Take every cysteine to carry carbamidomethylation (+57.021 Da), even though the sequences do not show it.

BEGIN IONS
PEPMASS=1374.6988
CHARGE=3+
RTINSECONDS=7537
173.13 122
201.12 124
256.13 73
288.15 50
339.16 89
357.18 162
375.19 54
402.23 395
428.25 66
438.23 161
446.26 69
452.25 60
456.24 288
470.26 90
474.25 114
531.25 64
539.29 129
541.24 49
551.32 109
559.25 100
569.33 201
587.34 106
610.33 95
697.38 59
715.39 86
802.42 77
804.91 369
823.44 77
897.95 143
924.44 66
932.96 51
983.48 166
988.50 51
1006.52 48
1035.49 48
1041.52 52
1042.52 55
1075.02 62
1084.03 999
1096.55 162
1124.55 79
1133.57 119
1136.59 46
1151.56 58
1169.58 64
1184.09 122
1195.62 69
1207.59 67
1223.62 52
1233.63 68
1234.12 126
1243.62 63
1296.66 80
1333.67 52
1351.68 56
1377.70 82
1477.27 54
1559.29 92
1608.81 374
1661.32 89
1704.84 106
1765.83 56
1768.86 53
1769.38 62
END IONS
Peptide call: TVSSVLQSGFYSLSSLVTVPSSTWPSQTVICNVAHPASK
Confidence: 99%
Mods: only the fixed ones
Mass error: -0.8 ppm
Matched intensity: 78%
Bond coverage: 25 of 38
Measured neutral mass: 4121.075 Da
Order not fixed by the main ion series: T1-V2, G9-F10, S12-S14, S15-L16, S21-T23, P25-Q27, N32-V33, P36-K39
Peak labels:
  402.23 y4
  539.29 y5
  610.33 y6
  823.44 y8
  983.48 y9
  1096.55 y10
  1195.62 y11
  1296.66 y12
  1608.81 y15
  804.91 y15 2+
  897.95 y16 2+
  1035.49 y19 2+
  1084.03 y20 2+
  1133.57 y21 2+
  1184.09 y22 2+
  1233.63 y23 2+
  1333.67 y25 2+
  1477.27 y28 2+
  201.12 b2
  288.15 b3
  375.19 b4
  474.25 b5
  587.34 b6
  715.39 b7
  802.42 b8
  1006.52 b10
  1169.58 b11
  1075.02 y20-H2O 2+
  1124.55 y21-H2O 2+
  357.18 b4-H2O
  456.24 b5-H2O
  569.33 b6-H2O
  697.38 b7-H2O
  988.50 b10-H2O
  1151.56 b11-H2O
  1351.68 b13-H2O
  173.13 a2
  446.26 a5
  256.13 internal PAS
  428.25 internal SVLQ
  559.25 internal PSSTW
  1234.12 y23 2+ isotope

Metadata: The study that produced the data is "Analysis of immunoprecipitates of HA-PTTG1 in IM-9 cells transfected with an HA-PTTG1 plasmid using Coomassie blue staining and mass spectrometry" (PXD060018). Organism: Homo sapiens. The sample: strain: IM-9; material: cells; genotype: overexpression of HA-PTTG1; treatment: anti-HA immunoprecipitation (bait HA-PTTG1); extract: anti-HA agarose immunoprecipitate, SDS-PAGE gel bands. Protease used: trypsin. Recorded with HCD fragmentation (instrument: LTQ Orbitrap).